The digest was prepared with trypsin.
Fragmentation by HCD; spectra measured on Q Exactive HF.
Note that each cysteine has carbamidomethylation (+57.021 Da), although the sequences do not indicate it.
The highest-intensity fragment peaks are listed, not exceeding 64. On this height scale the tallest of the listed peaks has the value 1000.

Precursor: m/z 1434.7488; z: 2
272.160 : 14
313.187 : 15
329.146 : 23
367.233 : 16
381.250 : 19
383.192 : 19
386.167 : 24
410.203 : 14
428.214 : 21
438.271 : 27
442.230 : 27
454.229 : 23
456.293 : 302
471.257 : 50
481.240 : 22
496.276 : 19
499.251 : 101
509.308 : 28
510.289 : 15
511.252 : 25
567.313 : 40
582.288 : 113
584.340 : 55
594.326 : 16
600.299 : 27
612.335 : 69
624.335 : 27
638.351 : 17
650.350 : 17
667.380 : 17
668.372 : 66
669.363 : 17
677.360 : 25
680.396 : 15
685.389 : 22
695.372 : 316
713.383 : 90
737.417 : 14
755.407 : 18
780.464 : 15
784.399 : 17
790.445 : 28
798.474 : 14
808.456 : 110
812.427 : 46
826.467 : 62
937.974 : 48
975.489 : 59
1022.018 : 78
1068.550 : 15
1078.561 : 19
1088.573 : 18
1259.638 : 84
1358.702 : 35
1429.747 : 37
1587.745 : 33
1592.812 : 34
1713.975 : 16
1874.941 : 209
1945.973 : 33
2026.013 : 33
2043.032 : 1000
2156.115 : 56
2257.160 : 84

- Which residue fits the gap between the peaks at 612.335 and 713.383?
  A gap of 101.048 fits threonine (T), residue mass 101.048.

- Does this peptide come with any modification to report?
  No, none.

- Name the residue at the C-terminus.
  It is arginine (R).

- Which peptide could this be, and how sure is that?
  IAGAEGITIPAPGQYAVGNIYGSPDPLAR
Assignment confidence: secure

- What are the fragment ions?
  GIT internal at 272.160, b4 at 313.187, AGAE internal at 329.146, b5 at 442.230, y4 at 456.293, a6 at 471.257, b6-H2O at 481.240, b6 at 499.251, a7 at 584.340, b7-H2O at 594.326, b7 at 612.335, y6 at 668.372, a8 at 685.389, b8-H2O at 695.372, b8 at 713.383, y7 at 755.407, a9 at 798.474, b9-H2O at 808.456, y8 at 812.427, b9 at 826.467, y18++ at 937.974, y9 at 975.489, y20++ at 1022.018, y21++ at 1078.561, y10 at 1088.573, y12 at 1259.638, y13 at 1358.702, y14 at 1429.747, y15 at 1592.812, y18 at 1874.941, y19 at 1945.973, y20-NH3 at 2026.013, y20 at 2043.032, y21 at 2156.115, y22 at 2257.160

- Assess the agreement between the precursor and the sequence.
  theoretical_mz=1434.7482; error=+0.4 ppm.

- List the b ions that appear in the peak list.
  b4, b5, b6, b7, b8 and b9.

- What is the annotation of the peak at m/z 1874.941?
  The peak at m/z 1874.941 is y18: the last 18 residues (PGQYAVGNIYGSPDPLAR), charge 1+.

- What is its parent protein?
  Ferredoxin-dependent glutamate synthase 1 (gltB, P55037), residues 100 to 128.